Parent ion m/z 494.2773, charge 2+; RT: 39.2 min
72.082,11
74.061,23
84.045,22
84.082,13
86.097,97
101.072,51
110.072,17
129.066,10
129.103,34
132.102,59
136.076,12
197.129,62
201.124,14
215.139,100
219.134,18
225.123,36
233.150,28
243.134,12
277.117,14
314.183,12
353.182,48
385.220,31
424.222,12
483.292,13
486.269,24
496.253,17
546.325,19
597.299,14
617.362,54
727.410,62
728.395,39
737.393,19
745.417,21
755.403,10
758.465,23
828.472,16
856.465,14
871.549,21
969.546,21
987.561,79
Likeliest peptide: ELQANKATL
Probability: 99%
Chemical formula: C42H74N12O15
Share of listed intensity explained: 64%
Bond coverage: 5 of 8
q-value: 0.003
Observed mass: 986.540 Da
Residues whose order the peaks leave open: E1-L2, N5-A7
Assigned peaks: y1 at 132.10 | y2 at 233.15 | y5 at 546.33 | y6 at 617.36 | y7 at 745.42 | b2 at 243.13 | b7 at 755.40 | y7-18 at 727.41 | y7-17 at 728.40 | b2-18 at 225.12 | b3-18 at 353.18 | b4-18 at 424.22 | b7-18 at 737.39 | a2 at 215.14 | int ANK at 314.18 | int ANKA at 385.22 | T immonium at 74.06 | E-18 immonium at 84.05 | K-17 immonium at 84.08 | L/I immonium at 86.10 | Q immonium at 101.07

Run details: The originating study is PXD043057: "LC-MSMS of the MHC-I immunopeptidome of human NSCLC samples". The sample is from Homo sapiens. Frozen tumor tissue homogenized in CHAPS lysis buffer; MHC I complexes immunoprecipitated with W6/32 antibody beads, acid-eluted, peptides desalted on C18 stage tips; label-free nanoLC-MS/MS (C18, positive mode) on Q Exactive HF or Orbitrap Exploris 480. No protease digestion was performed before the peptides were measured.